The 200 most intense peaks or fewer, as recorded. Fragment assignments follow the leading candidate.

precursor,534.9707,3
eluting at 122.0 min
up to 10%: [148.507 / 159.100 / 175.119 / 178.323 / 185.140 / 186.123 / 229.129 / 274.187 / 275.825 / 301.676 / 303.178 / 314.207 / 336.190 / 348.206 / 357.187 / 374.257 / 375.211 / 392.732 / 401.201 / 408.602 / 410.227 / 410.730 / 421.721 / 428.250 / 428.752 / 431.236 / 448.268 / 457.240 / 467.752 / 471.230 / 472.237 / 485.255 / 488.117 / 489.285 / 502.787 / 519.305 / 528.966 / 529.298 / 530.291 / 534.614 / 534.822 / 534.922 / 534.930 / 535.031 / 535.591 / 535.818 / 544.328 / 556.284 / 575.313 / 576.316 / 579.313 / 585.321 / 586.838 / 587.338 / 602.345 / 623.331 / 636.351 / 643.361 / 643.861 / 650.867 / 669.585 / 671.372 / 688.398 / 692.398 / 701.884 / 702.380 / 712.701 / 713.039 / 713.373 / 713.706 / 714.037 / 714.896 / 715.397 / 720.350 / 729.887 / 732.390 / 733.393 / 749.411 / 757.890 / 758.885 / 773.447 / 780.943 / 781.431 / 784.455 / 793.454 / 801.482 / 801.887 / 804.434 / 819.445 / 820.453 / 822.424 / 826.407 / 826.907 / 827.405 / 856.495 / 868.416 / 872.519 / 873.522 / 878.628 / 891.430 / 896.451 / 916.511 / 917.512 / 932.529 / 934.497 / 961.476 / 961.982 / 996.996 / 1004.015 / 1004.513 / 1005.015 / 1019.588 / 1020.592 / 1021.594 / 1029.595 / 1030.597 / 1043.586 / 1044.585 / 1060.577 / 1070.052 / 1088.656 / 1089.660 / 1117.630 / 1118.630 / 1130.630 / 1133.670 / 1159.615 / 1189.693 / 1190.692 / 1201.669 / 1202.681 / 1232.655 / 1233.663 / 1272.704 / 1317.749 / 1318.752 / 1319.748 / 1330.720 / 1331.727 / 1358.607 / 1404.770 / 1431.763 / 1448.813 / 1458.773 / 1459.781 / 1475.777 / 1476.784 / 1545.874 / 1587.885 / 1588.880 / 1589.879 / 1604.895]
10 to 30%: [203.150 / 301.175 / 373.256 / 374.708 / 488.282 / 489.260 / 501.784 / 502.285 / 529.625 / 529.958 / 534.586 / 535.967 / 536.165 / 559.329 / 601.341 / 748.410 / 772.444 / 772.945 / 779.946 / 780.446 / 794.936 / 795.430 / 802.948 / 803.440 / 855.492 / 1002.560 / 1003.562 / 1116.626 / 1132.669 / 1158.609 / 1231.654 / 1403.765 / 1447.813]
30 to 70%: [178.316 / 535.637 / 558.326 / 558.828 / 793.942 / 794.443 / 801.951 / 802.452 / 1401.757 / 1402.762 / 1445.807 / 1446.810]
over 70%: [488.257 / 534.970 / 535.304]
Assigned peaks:
mz,ion
175.119,y1 +R
303.178,y2 +Q
431.236,y3 +Q
488.257,y4 +G
601.341,y5 +I
301.175,y5++
748.410,y6 +F
374.708,y6++
819.445,y7 +A
410.227,y7++
932.529,y8 +L
159.100,z1 +R
472.237,z4 +GQQ
585.321,z5 +I
732.390,z6 +F
916.511,z8 +LA
1029.595,z9 +L
1116.626,z10 +S
1231.654,z11 +D
1330.720,z12 +V
1401.757,z13 +A
1458.773,z14 +G
729.887,z14++
186.123,b2 +KG
671.372,b7
336.190,b7++
392.732,b8++ +L
855.492,b9 +A
428.250,b9++
1002.560,b10 +F
501.784,b10++
558.326,b11++ +I
586.838,b12++ +G
650.867,b13++ +Q
714.896,b14++ +Q
203.150,c2 +KG
274.187,c3 +A
373.256,c4 +V
488.282,c5 +D
575.313,c6 +S
688.398,c7 +L
872.519,c9 +LA
1019.588,c10 +F
1189.693,c12 +IG
1317.749,c13 +Q
1445.807,c14 +Q
471.230,y4-NH3
733.393,z6+H
804.434,z7+H
1030.597,z9+H
1117.630,z10+H
1232.655,z11+H
1331.727,z12+H
1402.762,z13+H
1459.781,z14+H
528.966,precursor-H2O+++
529.298,precursor-NH3+++
534.970,precursor+++
801.951,precursor++
314.207,internal-SLL
301.676,y5++ 13C
374.257,c4 13C
375.211,y6++ 13C
410.730,y7++ 13C
428.752,b9++ 13C
489.260,y4 13C
489.285,c5 13C
502.285,b10++ 13C
502.787,b10++ 13C2
535.304,precursor+++ 13C
535.637,precursor+++ 13C2
535.967,precursor+++ 13C3
558.828,b11++ 13C
559.329,b11++ 13C2
576.316,c6 13C
587.338,b12++ 13C
602.345,y5 13C
715.397,b14++ 13C
749.411,y6 13C
802.452,precursor++ 13C
802.948,precursor++ 13C2
856.495,b9 13C
873.522,c9 13C
917.512,z8 13C
1003.562,b10 13C
1020.592,c10 13C
1021.594,c10 13C2
1118.630,z10+H 13C
1190.692,c12 13C
1233.663,z11+H 13C
1318.752,c13 13C
1319.748,c13 13C2
1403.765,z13+H 13C
1404.770,z13+H 13C2
1446.810,c14 13C
1447.813,c14 13C2
1448.813,c14 13C3
Peptide candidates:
1. KGAVDSLLAFIGQQR (favoured, 75%)
2. KGAVDSLLAFLGQQR (outside chance, 25%)
I/L variants: identical fragment masses.
Probably co-isolated: TGASAALVNGAIDAFVK, 3+, precursor 535.63. Ions: y5 579.313, y6 692.398, y8 820.453, y9 934.497

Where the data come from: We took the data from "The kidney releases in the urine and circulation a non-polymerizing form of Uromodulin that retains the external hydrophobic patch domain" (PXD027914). Conditions of this sample: organism: Homo sapiens; method: Orbitrap Fusion Lumos, trypsin digest, EThcD. The enzyme used for digestion was trypsin. Peptide fragmentation: EThcD.